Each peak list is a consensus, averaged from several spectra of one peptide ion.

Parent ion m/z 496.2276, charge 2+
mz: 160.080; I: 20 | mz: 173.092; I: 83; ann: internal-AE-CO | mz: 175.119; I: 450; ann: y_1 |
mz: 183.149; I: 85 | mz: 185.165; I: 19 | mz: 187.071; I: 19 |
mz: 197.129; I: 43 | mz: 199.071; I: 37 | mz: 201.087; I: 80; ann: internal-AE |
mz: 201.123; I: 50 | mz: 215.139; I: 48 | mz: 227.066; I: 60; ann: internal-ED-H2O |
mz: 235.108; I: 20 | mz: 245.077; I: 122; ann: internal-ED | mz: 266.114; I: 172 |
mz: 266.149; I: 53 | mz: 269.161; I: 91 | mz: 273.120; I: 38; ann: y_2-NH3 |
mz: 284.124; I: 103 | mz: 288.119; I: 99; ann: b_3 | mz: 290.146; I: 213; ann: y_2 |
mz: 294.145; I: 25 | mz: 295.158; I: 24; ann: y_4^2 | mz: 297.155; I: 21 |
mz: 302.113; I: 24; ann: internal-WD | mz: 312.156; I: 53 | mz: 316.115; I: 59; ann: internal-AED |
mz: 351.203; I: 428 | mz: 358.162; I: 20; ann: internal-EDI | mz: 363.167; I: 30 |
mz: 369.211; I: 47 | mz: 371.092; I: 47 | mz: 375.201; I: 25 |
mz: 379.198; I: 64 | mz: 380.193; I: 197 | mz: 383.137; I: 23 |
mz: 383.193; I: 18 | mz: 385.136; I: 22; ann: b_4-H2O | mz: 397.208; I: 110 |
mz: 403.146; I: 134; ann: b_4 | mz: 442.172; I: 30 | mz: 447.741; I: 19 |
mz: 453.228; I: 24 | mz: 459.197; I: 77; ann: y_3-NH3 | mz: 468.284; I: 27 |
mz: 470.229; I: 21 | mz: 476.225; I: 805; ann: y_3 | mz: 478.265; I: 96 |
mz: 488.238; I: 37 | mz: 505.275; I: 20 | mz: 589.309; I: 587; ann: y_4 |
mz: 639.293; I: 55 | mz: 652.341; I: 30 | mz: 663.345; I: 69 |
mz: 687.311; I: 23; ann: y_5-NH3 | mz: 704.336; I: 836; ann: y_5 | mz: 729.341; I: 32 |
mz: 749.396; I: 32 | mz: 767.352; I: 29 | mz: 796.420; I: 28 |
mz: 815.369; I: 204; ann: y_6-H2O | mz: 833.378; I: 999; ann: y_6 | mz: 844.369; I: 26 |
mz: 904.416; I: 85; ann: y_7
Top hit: SAEDIWDR 0.99
PTMs: none | Molecular formula: C42H62N12O16 | Explained intensity: 68% | Bonds covered: 7 of 7 | Source protein: DNA topoisomerase 4 subunit B (parE, P20083)

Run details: Sample origin: Escherichia coli. Fragmentation method: HCD.